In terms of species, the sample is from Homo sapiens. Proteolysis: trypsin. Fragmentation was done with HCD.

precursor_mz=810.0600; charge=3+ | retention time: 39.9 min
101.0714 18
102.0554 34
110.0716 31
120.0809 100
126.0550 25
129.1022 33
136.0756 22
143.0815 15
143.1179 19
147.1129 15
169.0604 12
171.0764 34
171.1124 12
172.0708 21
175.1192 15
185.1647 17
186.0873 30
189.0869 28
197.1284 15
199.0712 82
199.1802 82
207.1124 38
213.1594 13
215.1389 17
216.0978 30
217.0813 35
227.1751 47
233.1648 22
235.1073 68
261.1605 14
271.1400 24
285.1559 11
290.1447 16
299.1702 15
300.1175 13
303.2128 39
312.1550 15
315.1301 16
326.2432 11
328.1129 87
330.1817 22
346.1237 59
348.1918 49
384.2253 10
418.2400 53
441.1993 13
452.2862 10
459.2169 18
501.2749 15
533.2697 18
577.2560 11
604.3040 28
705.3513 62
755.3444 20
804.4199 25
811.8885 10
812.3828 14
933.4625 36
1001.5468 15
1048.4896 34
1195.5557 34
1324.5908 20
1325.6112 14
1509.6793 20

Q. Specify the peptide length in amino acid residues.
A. A total of 21 residues.

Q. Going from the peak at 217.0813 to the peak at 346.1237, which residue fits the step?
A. The residue mass of glutamate (E) is 129.0426, which matches the gap of 129.0424.

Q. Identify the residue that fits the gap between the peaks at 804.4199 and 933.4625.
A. Observed difference: 129.0426. Matching residue: glutamate (E). Residue mass: 129.0426.

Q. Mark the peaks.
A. 147.11 y1, 303.21 y2, 418.24 y3, 533.27 y4, 604.30 y5, 705.35 y6, 804.42 y7, 933.46 y8, 1048.49 y9, 1195.56 y10, 1324.59 y11, 1509.68 y13, 755.34 y13(2+), 811.89 y14(2+), 217.08 b2, 346.12 b3, 129.10 y1-18, 199.07 b2-18, 328.11 b3-18, 441.20 b4-18, 189.09 a2, 143.12 LG-28 internal, 171.11 LG internal, 186.09 GQ internal, 199.18 IL-28 internal, 207.11 SF-28 internal, 227.18 IL internal, 233.16 FI-28 internal, 235.11 SF internal, 261.16 FI internal, 299.17 LGQ internal, 315.13 GQE internal, 330.18 ISF-18 internal, 348.19 ISF internal, 101.07 Q immonium, 102.06 E immonium, 120.08 F immonium, 812.38 y14(2+) isotope

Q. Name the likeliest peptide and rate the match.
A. N[Deamidated]TEISFILGQEFDEVTADDRK
Reliability: 0.90

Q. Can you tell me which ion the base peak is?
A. The ion at m/z 120.0809 is F immonium, corresponding to the immonium ion of phenylalanine.

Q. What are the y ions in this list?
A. y1, y2, y3, y4, y5, y6, y7, y8, y9, y10, y11, y13 and y14.

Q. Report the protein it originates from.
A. Fatty acid-binding protein, adipocyte (FABP4, P15090), residues 60 to 80.

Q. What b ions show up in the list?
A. b2 and b3.